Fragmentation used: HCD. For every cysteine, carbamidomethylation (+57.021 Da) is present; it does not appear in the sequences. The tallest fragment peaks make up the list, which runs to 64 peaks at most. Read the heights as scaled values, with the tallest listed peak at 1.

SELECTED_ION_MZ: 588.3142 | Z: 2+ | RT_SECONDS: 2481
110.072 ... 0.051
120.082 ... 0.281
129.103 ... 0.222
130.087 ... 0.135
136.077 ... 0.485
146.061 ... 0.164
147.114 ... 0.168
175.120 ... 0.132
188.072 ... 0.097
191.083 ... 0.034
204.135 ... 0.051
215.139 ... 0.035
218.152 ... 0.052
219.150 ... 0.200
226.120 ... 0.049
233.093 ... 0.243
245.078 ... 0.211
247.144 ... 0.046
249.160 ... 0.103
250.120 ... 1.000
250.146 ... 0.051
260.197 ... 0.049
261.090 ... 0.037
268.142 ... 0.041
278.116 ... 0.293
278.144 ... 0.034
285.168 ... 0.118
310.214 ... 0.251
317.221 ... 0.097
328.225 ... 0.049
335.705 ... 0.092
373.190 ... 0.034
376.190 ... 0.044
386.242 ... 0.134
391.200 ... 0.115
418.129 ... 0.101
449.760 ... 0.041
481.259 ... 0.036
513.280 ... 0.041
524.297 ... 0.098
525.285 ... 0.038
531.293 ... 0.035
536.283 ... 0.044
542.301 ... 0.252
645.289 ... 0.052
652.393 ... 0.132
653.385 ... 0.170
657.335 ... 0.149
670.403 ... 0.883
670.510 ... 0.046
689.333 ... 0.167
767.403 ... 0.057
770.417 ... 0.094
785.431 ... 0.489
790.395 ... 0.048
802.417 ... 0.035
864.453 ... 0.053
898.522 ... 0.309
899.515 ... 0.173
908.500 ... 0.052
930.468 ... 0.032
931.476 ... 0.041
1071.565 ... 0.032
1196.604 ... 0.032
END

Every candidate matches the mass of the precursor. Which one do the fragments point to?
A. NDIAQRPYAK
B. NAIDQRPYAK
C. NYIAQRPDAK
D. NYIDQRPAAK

D, sequence NYIDQRPAAK.

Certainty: 99%
Interpreted peaks:
  129.10 y1-H2O
  130.09 y1-NH3
  136.08 imm(Y)
  147.11 y1
  218.15 y2
  250.12 a2
  261.09 b2-NH3
  278.12 b2
  285.17 internal QR
  335.71 y6 2+
  373.19 b3-H2O
  386.24 y4
  391.20 b3
  449.76 y8 2+
  513.28 internal IDQR
  531.29 y9 2+
  670.40 y6
  785.43 y7
  790.40 b6
  898.52 y8